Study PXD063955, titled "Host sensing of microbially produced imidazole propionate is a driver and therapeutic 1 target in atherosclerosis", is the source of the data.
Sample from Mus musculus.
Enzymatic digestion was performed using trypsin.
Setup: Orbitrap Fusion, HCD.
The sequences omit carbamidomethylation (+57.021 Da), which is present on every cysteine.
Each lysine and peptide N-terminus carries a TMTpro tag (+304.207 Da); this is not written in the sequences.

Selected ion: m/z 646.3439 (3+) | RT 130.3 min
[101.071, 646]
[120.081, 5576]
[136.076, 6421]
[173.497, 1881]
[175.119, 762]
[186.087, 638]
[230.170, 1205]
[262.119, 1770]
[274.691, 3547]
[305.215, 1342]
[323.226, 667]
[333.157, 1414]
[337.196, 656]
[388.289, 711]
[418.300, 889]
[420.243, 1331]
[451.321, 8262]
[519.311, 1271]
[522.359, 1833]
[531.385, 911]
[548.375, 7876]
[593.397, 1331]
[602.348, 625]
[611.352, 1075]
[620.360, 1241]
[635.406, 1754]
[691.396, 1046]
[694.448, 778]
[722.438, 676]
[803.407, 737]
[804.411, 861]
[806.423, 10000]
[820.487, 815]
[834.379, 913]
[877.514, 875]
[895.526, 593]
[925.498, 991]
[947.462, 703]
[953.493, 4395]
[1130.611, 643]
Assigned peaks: imm. Q (101.071), imm. F (120.081), imm. Y (136.076), int(GQ) (186.087), y2²⁺ (274.691), whole tag (305.215), b1 (420.243), y1 (451.321), b2 (519.311), y2 (548.375), b3-H2O (602.348), b3 (620.360), y3 (635.406), b4 (691.396), b5 (806.423), y5 (820.487), a6 (925.498), b6 (953.493), y7 (1130.611)
ID: DVTADFYGQSPK isolated at M+1
ID confidence: fairly confident, 90%
Monoisotopic mass: 1935.0235 Da | Backbone bonds with an ion: 10 of 11 | Order not shown by the fragments: G8-Q9